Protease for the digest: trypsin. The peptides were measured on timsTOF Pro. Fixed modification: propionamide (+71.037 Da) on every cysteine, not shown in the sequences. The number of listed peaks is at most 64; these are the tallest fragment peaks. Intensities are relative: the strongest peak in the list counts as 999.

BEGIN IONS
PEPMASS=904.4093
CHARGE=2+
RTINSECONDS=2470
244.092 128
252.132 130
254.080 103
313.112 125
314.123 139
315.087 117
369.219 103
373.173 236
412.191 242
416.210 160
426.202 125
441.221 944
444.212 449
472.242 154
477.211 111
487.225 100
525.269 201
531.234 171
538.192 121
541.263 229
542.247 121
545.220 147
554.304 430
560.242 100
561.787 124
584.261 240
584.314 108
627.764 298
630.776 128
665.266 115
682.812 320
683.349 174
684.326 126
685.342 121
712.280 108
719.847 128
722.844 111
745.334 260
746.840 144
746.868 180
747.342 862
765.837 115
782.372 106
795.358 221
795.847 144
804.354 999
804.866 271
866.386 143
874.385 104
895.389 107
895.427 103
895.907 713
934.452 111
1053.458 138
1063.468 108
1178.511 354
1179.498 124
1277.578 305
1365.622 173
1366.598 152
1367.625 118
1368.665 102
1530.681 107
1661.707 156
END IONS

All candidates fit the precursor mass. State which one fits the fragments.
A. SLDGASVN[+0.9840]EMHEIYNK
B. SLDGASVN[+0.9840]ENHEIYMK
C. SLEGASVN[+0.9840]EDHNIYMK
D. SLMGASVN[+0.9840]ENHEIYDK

B
The b and y ions that match come to 13 for A, 20 for B, 8 for C and 2 for D.

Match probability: 98%
Ions assigned: [(244.092, "int(EN)"), (373.173, "b4"), (426.202, "b5-18"), (441.221, "y3"), (444.212, "b5"), (531.234, "b6"), (554.304, "y4"), (627.764, "b12^2"), (630.776, "y10-17^2"), (682.812, "y11^2"), (683.349, "y5"), (745.334, "b8"), (746.840, "y13^2"), (765.837, "b14^2"), (795.358, "y14-18^2"), (795.847, "y14-17^2"), (804.354, "y14^2"), (874.385, "b9"), (895.389, "p-18^2"), (895.907, "p-17^2"), (934.452, "y7"), (1063.468, "y8"), (1178.511, "y9"), (1277.578, "y10"), (1367.625, "b13"), (1530.681, "b14"), (1661.707, "b15")]